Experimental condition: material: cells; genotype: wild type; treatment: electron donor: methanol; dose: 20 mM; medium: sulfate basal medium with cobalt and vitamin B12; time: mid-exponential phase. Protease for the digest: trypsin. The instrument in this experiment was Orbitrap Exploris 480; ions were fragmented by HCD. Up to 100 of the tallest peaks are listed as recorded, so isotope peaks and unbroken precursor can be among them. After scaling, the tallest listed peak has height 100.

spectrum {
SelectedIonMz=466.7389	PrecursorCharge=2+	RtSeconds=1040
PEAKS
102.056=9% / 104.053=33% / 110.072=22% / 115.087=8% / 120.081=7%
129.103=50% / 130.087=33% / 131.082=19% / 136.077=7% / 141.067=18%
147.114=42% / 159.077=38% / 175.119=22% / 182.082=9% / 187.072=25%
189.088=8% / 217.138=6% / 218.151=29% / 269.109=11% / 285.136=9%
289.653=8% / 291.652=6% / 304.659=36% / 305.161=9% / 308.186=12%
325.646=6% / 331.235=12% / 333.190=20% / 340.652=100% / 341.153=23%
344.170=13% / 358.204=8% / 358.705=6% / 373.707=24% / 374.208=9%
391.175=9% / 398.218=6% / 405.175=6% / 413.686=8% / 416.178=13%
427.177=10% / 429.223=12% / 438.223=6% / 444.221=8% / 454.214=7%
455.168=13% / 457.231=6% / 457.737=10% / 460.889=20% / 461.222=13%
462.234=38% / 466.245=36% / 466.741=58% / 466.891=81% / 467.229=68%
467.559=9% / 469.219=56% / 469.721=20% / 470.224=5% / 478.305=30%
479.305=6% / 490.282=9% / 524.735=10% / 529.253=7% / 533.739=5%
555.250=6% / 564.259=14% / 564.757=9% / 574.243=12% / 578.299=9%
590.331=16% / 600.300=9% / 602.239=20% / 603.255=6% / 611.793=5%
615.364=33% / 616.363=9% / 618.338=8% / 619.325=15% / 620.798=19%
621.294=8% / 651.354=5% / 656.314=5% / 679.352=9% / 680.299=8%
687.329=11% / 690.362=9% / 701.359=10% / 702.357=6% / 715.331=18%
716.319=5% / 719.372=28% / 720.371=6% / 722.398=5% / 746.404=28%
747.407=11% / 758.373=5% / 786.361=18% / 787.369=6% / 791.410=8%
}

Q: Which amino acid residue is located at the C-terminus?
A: K, that is, lysine.

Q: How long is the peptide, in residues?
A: 8 amino acid residues.

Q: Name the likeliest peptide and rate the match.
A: GEMHFLAK (confidence 0.99)

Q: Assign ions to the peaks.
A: Imm-E = 102.056; Imm-M = 104.053; Imm-H = 110.072; Imm-F = 120.081; y1-H2O = 129.103; y1-NH3 = 130.087; y1 = 147.114; a2 = 159.077; b2 = 187.072; y2 = 218.151; y5++ = 308.186; y3 = 331.235; y6++ = 373.707; y6++ M+1 = 374.208; int. HFL = 398.218; int. MHF = 416.178; a4 = 427.177; y7-H2O++ = 429.223; y7++ = 438.223; b4 = 455.168; precursor-H2O++ = 457.737; precursor++ = 466.741; y4 = 478.305; y4 M+1 = 479.305; a5 = 574.243; b5 = 602.239; y5 = 615.364; y5 M+1 = 616.363; a6 = 687.329; b6 = 715.331; y6 = 746.404; y6 M+1 = 747.407; a7 = 758.373; b7 = 786.361; b7 M+1 = 787.369

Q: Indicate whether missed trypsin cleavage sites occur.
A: None present.